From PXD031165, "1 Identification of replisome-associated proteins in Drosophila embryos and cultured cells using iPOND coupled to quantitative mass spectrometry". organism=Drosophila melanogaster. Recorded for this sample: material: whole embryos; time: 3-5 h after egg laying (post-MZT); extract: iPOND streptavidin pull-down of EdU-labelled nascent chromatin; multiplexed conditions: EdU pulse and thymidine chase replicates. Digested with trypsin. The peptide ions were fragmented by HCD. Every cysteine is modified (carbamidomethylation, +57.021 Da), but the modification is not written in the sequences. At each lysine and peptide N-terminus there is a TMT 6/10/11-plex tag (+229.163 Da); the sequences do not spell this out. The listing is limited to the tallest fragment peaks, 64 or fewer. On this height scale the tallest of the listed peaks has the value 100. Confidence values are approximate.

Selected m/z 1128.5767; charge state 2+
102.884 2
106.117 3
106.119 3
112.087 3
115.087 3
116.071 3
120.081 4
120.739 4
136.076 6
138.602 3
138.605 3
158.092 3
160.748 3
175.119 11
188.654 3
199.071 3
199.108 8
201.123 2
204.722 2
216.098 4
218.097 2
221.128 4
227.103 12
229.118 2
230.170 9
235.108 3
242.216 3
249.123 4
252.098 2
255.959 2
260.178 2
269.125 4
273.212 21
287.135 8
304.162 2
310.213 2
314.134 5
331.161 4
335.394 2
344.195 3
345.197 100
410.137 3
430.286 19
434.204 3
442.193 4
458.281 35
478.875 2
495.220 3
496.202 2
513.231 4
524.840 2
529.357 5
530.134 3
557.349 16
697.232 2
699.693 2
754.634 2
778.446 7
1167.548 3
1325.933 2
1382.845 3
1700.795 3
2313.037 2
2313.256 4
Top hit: DLVPESQAYMDLLTFER - 0.90
Elemental formula: C98[13C]4H159N22[15N]O32S | Calculated monoisotopic mass: 2255.1347 Da | Precursor error: +1.8 ppm | Share of listed intensity explained: 71% | Source protein: Brahma-associated protein of 60 kDa (Bap60, Q9VYG2) | Position in protein: 141-157 | Neutral mass: 2255.139 Da | Residues the ladder does not order: P4-D11, L12-F15
Peak annotations:
- b1, 345.197
- b2, 458.281
- a2, 430.286
- b3, 557.349
- internal-PE, 227.103
- y1, 175.119
- intact tag, 230.170
- y2-NH3, 287.135
- internal-PE-CO, 199.108
- y6, 778.446
- imm Y, 136.076
- a3, 529.357
- internal-PES, 314.134
- imm F, 120.081
- internal-PESQA, 513.231
- internal-SQ, 216.098
- internal-TF, 249.123
- internal-PESQ, 442.193
- internal-TF-CO, 221.128
- internal-YMD, 410.137
- internal-AY, 235.108
- y1-NH3, 158.092
- imm R-NH3, 112.087
- y3-NH3, 434.204
- y2, 304.162
- internal-LVP, 310.213
- internal-DL, 229.118
- internal-DL-CO, 201.123